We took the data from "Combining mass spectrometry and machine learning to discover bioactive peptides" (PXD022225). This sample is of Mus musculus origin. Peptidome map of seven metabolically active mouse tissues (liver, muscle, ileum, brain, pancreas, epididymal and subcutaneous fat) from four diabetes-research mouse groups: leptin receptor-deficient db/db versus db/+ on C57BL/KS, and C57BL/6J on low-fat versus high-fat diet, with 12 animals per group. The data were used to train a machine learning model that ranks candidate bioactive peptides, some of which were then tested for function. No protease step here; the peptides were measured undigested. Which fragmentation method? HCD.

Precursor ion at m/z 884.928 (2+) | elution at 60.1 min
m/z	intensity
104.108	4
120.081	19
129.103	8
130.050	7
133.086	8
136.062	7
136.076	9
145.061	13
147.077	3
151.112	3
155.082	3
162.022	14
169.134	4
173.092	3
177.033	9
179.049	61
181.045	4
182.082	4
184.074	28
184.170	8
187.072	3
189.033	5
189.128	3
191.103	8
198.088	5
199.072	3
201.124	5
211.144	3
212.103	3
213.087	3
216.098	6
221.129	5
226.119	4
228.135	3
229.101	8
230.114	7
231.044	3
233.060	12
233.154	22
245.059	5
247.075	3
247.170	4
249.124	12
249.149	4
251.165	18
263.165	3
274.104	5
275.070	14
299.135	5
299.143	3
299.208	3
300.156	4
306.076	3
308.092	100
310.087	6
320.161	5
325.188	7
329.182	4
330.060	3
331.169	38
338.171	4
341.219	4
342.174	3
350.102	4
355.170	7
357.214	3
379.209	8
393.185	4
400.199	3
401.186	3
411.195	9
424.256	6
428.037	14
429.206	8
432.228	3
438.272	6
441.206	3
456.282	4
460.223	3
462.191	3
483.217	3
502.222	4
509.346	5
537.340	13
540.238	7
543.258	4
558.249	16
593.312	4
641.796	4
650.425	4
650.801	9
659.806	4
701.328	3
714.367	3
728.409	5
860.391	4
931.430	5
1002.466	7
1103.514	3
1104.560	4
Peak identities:
m/z 191.10: y2 +TA
m/z 338.17: y3 +F
m/z 400.20: b3 +YVH
m/z 860.39: b9
m/z 931.43: b10 +A
m/z 1002.47: b11 +A
m/z 1103.51: b12 +T
m/z 659.81: b14++ +QS
m/z 173.09: y2-H2O
m/z 320.16: y3-H2O
m/z 543.26: b12-H2O++
m/z 650.80: b14-H2O++
m/z 120.08: immonium F
m/z 136.08: immonium Y
Assignment: YVHTGSSGAAATQSLFTA
ID confidence: 90%
Elemental formula: C77H117N21O27
Explained intensity: 11%
Backbone bonds with an ion: 8 of 17
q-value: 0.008
Protein match: Fructose-bisphosphate aldolase B (Aldob, Q91Y97)
Protein positions: 343-360
Species: Mus musculus
Precursor neutral mass: 1767.841 Da